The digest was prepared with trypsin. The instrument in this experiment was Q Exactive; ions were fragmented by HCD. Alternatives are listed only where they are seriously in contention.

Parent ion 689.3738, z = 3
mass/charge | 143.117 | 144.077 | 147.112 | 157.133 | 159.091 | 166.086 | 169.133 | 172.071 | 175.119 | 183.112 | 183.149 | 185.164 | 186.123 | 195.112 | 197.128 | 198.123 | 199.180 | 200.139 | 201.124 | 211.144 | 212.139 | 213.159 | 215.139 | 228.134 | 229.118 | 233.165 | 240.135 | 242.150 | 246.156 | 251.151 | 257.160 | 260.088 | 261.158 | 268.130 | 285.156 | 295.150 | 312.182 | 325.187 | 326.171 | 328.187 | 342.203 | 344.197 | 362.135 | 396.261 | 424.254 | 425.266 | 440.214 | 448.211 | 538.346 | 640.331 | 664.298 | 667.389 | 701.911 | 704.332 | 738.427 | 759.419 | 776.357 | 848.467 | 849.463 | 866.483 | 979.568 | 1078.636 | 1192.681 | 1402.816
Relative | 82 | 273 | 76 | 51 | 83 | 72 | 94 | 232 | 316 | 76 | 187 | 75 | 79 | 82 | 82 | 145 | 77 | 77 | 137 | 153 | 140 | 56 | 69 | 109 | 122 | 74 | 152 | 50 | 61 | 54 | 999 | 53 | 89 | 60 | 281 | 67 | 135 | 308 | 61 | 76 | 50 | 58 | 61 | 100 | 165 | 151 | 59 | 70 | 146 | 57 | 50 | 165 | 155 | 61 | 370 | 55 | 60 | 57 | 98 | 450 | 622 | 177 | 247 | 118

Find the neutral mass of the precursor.
Result 2065.100 Da; calc: (m/z − 1.00728) × 3.

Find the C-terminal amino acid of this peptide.
R (arginine).

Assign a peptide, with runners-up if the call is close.
- (+57.02)-NIYTDPLNVLQAELLHR, probable

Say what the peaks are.
- 144.077: a1
- 172.071: b1
- 175.119: y1
- 183.149: internal PL-CO
- 185.164: internal VL-CO
- 200.139: internal LN-CO
- 211.144: internal PL
- 213.159: internal VL
- 228.134: internal LN
- 242.150: internal LQ
- 251.151: internal LH
- 257.160: a2
- 268.130: b2-NH3
- 285.156: b2
- 295.150: y2-NH3
- 312.182: y2
- 325.187: internal PLN
- 326.171: internal DPL
- 424.254: internal PLNV
- 425.266: y3
- 440.214: internal DPLN
- 538.346: y4
- 664.298: b5
- 667.389: y5
- 701.911: y12^2+
- 738.427: y6
- 759.419: y13^2+
- 848.467: y7-H2O
- 849.463: y7-NH3
- 866.483: y7
- 979.568: y8
- 1078.636: y9
- 1192.681: y10
- 1402.816: y12

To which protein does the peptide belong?
Phosphoenolpyruvate carboxylase (ppc, Q8X743), residues 833 to 849.

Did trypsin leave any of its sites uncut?
It has none.

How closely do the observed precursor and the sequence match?
The m/z should be 689.3725 in theory, so the error is +1.9 ppm.